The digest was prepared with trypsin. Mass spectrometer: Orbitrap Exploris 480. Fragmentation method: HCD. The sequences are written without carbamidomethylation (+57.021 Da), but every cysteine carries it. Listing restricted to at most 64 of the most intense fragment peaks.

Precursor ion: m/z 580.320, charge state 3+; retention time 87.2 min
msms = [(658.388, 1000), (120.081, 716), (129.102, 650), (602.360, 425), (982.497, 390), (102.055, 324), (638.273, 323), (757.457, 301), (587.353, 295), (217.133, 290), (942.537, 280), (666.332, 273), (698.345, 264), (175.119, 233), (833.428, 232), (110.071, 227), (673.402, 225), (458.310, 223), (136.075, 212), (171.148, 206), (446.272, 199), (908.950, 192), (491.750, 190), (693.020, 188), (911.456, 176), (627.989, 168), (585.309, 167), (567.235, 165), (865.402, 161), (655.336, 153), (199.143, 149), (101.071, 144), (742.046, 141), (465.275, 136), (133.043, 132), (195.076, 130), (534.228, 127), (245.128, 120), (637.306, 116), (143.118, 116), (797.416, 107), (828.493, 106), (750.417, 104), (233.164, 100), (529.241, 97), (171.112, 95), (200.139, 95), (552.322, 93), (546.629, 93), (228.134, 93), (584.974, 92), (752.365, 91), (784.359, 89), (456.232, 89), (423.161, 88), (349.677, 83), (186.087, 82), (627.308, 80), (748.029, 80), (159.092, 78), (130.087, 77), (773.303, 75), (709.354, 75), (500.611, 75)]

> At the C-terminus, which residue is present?
R = arginine.

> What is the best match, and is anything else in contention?
VVGQDQAVNAVAEAVLR
Match confidence: very high
Alternatives: none

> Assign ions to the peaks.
{"y1": 175.119, "y4": 458.310, "y5": 587.353, "y6": 658.388, "y7": 757.457, "y8": 828.493, "y9": 942.537, "b2": 199.143, "b6": 627.308, "b7": 698.345, "b8": 797.416, "b9": 911.456, "b10": 982.497, "a2": 171.148, "immonium Q": 101.071, "immonium E": 102.055}